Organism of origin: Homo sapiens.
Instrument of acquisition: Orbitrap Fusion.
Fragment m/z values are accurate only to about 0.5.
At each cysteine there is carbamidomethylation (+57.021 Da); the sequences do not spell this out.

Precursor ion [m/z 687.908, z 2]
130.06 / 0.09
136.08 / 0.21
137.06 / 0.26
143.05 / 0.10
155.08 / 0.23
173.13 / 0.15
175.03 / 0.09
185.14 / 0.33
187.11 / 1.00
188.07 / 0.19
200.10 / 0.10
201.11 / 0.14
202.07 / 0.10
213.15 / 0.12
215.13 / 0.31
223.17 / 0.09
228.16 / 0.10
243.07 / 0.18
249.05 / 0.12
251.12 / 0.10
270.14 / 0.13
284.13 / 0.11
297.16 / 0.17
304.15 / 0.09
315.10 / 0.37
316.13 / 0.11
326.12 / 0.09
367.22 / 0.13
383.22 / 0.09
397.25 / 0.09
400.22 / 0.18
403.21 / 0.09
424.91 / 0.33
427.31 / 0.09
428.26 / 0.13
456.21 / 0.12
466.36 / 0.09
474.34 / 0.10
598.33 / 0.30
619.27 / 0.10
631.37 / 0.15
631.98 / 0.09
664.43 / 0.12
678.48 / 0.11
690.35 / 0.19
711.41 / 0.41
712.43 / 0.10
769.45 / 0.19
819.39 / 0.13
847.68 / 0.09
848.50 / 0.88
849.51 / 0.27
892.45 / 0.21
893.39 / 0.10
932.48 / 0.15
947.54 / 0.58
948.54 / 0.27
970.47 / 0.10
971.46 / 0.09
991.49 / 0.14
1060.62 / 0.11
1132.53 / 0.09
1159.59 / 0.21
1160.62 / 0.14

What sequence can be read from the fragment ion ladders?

Precursor (2+) at m/z 687.908: neutral mass 1373.801 Da.

Stepping through the y ions from the C-terminus, beginning from water plus a proton (19.018):
y 185.14: +166.12 = a gap (residues unknown)
y 284.13: +98.99 = V
y 397.25: +113.12 = L/I
y 598.33: +201.08 = maybe N + S; order not shown
y 711.41: +113.08 = L/I
y 848.50: +137.09 = H
y 947.54: +99.04 = V
y 1060.62: +113.08 = L/I
The whole peptide (MH+) lies 314.19 above the last y ion, matching maybe K/Q + W; order not shown

Stepping through the b ions from the N-terminus, beginning from a proton (1.007):
b2 201.11: +200.10 = maybe A + E, or L/I + S, or T + V; order not shown
b3 315.10: +113.99 = N
b4 428.26: +113.16 = L/I
b6 664.43: +236.17 = maybe H + V; order not shown

Reading, N- to C-terminus: {200.10}NLVHL{201.08}LV{166.12} (unresolved stretches are given as masses). Read L as L or I.

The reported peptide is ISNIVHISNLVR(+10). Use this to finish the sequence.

200.10: IS, 200.116 by calculation
201.08: SN, 201.075 by calculation
166.12: R(+10), 166.109 by calculation
The peptide's calculated mass is 1373.802 Da.

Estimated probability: 99%
Fragment ions: 173.13 a2; 185.14 y1; 201.11 b2; 284.13 y2; 297.16 b3-18; 315.10 b3; 397.25 y3; 400.22 a4; 424.91 y7(2+); 428.26 b4; 474.34 y8(2+); 598.33 y5; 631.37 y11(2+); 664.43 b6; 711.41 y6; 712.43 y6 iso1; 848.50 y7; 849.51 y7 iso1; 947.54 y8; 948.54 y8 iso1; 1060.62 y9